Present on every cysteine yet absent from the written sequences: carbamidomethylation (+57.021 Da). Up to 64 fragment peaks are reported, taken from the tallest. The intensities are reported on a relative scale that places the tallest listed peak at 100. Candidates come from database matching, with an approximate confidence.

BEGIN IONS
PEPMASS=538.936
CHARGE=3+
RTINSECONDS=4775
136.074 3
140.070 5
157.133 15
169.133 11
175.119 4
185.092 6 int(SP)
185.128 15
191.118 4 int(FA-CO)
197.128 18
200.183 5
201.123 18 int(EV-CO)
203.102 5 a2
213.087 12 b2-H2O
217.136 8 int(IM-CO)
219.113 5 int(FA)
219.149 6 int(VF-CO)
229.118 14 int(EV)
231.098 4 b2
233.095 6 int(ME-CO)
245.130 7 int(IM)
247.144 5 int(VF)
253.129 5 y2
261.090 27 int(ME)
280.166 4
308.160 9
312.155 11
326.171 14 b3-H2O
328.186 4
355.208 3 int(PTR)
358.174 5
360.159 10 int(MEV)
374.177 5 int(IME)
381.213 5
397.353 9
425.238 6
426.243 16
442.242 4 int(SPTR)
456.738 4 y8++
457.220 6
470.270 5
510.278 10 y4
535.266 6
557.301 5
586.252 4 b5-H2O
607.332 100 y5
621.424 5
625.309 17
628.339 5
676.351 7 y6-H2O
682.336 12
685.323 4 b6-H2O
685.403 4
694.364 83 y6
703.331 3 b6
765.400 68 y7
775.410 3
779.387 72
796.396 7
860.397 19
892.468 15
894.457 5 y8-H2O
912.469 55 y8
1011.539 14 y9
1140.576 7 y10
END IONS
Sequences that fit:
* ETIMEVFASPTRPH [0.99]
Modified residues: none | Formula: C71H111N19O22S | Calculated mass: 1613.7872 Da | Share of listed intensity explained: 62% | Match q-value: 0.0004 | From protein: EF-hand domain-containing protein (g.40042, A0A1B6FG69) | Location: 235-248 | Termini: one end was not made by the enzyme

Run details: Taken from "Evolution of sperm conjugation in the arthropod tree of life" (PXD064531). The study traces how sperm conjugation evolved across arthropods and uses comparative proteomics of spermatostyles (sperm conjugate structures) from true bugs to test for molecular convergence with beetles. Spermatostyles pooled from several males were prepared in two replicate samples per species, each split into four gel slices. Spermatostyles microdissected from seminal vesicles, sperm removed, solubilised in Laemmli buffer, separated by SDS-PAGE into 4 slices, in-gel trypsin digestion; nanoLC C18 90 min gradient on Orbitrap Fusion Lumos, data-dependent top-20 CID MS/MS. Sample conditions: organism: Cuerna striata; material: spermatostyles (pooled from several males); extract: SDS-PAGE gel slice, in-gel tryptic digest; fraction: gel slice 2. Digest: trypsin. The peptides were measured on Orbitrap Fusion Lumos.